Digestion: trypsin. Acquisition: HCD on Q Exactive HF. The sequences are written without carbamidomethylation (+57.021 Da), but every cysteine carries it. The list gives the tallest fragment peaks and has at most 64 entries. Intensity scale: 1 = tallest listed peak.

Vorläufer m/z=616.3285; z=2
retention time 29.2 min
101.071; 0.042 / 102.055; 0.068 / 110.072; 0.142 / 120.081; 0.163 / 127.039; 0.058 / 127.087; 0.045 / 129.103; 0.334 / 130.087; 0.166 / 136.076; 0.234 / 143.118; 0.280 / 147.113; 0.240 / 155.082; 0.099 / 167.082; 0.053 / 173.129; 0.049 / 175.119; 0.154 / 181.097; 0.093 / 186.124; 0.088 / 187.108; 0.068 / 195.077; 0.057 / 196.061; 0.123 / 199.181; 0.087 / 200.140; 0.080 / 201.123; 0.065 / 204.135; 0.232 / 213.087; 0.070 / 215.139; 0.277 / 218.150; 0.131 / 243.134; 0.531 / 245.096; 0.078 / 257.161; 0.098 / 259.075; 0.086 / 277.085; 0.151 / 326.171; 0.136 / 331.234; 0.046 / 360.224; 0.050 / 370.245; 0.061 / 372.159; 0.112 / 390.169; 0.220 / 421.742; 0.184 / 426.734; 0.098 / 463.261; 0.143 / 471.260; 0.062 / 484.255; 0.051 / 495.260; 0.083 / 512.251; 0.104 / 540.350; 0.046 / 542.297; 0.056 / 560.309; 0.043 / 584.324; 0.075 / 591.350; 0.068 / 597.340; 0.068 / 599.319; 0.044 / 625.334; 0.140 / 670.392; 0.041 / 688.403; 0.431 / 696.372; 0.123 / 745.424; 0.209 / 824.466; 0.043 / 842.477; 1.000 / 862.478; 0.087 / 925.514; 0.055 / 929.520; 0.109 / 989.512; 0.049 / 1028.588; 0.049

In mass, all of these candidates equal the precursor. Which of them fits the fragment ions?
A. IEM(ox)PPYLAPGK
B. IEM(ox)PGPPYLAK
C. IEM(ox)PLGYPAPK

Answer: B

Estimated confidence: firm, 99%
Peak annotations:
mz,ion
102.055,immonium E
127.087,internal PG-CO
129.103,y1-H2O
130.087,y1-NH3
136.076,immonium Y
147.113,y1
155.082,internal PG
200.140,y2-H2O
201.123,y2-NH3
215.139,a2
218.150,y2
243.134,b2
245.096,internal M(ox)P
259.075,internal EM(ox)-H2O
277.085,internal EM(ox)
326.171,b3-CH4SO
331.234,y3
372.159,b3-H2O
390.169,b3
421.742,y8(2+)
463.261,y9-CH4SO(2+)
471.260,internal PPYL
495.260,y9(2+)
512.251,internal PGPPY
542.297,internal PPYLA
584.324,precursor-CH4SO(2+)
591.350,y5
625.334,internal PGPPYL
688.403,y6
745.424,y7
842.477,y8
925.514,y9-CH4SO
989.512,y9